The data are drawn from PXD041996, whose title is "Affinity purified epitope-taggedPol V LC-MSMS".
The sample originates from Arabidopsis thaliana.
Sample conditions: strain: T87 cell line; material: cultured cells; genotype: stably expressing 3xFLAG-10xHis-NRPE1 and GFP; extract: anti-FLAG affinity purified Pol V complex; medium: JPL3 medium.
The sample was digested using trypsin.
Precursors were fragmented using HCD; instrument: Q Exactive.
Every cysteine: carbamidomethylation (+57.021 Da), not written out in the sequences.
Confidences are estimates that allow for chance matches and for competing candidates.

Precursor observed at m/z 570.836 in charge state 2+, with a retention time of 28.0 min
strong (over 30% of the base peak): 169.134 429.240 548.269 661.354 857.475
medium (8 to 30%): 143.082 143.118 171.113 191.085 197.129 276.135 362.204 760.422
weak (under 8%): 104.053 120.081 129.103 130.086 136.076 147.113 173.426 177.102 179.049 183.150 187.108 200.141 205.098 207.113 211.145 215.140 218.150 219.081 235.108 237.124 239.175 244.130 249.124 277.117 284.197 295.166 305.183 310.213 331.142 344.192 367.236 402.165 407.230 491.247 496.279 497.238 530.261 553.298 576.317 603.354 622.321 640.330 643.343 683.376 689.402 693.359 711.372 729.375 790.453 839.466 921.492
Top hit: GLIPVLGEGSAK
Match confidence: very strong, 99%
PTMs: none | Formula: C51H89N13O16 | Theoretical neutral mass: 1139.6550 Da | Explained intensity: 77% | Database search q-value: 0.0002 | Precursor neutral mass: 1139.657 Da
Peak labels:
129.103: y1-18
130.086: y1-17
143.118: a2
147.113: y1
169.134: internal-PV-28
171.113: b2
183.150: internal-IP-28
197.129: internal-PV
200.141: y2-18
211.145: internal-IP
218.150: y2
284.197: b3
305.183: y3
310.213: internal-IPV
344.192: y4-18
362.204: y4
367.236: internal-PVLG
429.240: y9^2
491.247: y5
496.279: internal-PVLGE
530.261: y6-18
548.269: y6
553.298: internal-PVLGEG
643.343: y7-18
661.354: y7
760.422: y8
839.466: y9-18
857.475: y9